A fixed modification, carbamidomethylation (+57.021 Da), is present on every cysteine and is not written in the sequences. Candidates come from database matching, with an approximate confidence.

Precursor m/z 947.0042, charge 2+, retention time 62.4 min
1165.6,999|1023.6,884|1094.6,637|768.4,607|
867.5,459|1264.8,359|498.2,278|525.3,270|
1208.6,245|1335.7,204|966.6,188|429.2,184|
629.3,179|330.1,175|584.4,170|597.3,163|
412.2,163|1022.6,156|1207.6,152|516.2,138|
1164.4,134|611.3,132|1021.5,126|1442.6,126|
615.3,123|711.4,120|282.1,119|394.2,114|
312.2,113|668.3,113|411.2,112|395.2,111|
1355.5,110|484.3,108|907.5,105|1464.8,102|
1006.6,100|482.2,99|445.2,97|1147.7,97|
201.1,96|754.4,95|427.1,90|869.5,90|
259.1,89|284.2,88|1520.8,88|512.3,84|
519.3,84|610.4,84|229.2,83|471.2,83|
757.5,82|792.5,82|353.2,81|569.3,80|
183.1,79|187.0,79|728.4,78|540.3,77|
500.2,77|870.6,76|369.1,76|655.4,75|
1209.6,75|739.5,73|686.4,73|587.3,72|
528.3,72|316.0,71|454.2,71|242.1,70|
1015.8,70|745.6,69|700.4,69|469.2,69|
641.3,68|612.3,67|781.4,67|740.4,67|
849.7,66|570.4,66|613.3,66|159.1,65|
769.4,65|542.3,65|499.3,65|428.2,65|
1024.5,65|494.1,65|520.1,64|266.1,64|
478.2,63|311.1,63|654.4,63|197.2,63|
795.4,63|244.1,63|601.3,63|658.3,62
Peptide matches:
#1 LSVEEAVAAGVVGGEIQEK(+8.01) | 99%
PTMs: a heavy SILAC label on K19 | Formula: C75[13C]6H137N19[15N]2O30 | Error: -2.3 ppm | Intensity explained: 51% | Bond coverage: 15 of 18 | Taxon: Homo sapiens | Precursor neutral mass: 1891.994 Da
Assigned peaks:
m/z 183.1: b2-18
m/z 201.1: b2
m/z 282.1: b3-18
m/z 284.2: y2
m/z 394.2: y3-18
m/z 411.2: b4-18
m/z 412.2: y3
m/z 429.2: b4
m/z 512.3: y10^2
m/z 525.3: y4
m/z 540.3: b5-18
m/z 601.3: a6
m/z 611.3: b6-18
m/z 629.3: b6
m/z 654.4: y5
m/z 700.4: a7
m/z 711.4: y6
m/z 728.4: b7
m/z 768.4: y7
m/z 769.4: y7+i
m/z 781.4: b8-18
m/z 867.5: y8
m/z 966.6: y9
m/z 1006.6: y10-17
m/z 1023.6: y10
m/z 1024.5: y10+i
m/z 1094.6: y11
m/z 1165.6: y12
m/z 1264.8: y13
m/z 1335.7: y14
m/z 1464.8: y15

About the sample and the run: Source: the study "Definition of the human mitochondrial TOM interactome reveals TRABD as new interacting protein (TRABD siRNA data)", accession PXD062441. The sample analysed here came from Homo sapiens. Experimental condition: strain: HEK293 Flp-In T-REx; material: whole cell lysate; medium: SILAC DMEM high glucose with 10% dialyzed FBS; time: 72 h after siRNA transfection; silac mix: TRABD siRNA versus non-targeting siRNA. The digesting enzyme was trypsin. MS2 spectra: HCD, acquired on Orbitrap Ascend. Fragment tolerance: 0.5 m/z.